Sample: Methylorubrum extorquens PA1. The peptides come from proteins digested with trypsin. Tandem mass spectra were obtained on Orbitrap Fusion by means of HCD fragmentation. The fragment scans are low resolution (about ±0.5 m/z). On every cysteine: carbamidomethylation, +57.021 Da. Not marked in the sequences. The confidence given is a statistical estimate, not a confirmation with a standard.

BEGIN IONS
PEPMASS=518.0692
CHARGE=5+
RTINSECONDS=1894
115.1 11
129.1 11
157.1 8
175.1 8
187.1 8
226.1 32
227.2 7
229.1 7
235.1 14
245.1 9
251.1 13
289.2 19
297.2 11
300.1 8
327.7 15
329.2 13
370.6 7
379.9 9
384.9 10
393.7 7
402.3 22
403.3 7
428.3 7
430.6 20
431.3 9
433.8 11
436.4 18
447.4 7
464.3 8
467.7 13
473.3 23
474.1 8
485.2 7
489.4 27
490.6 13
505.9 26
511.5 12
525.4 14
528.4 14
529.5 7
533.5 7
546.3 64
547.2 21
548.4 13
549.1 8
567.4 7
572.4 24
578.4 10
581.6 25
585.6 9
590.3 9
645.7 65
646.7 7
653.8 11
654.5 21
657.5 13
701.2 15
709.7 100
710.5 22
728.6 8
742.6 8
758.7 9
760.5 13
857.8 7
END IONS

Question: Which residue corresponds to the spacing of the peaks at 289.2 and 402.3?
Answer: For a gap of 113.1, the match is leucine or isoleucine (L/I), with residue mass 113.1.

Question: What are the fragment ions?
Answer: 175.1 -> y1+ +R, 289.2 -> y2+ +N, 402.3 -> y3+ +L, 489.4 -> y4+ +S, 546.3 -> y5+ +G, 760.5 -> y7+ +DV, 585.6 -> y11++, 590.3 -> b6+, 581.6 -> b11++, 645.7 -> b12++ +Q, 709.7 -> b13++ +Q, 857.8 -> b16++ +PQA, 431.3 -> b4-NH3+, 235.1 -> a2+, 245.1 -> b2-H2O+ or y4++, 403.3 -> y3+ iso1, 547.2 -> y5+ iso1

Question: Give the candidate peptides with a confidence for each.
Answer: VYKGAAHPHEAQQPQALDVGSLNR (prob. 0.99)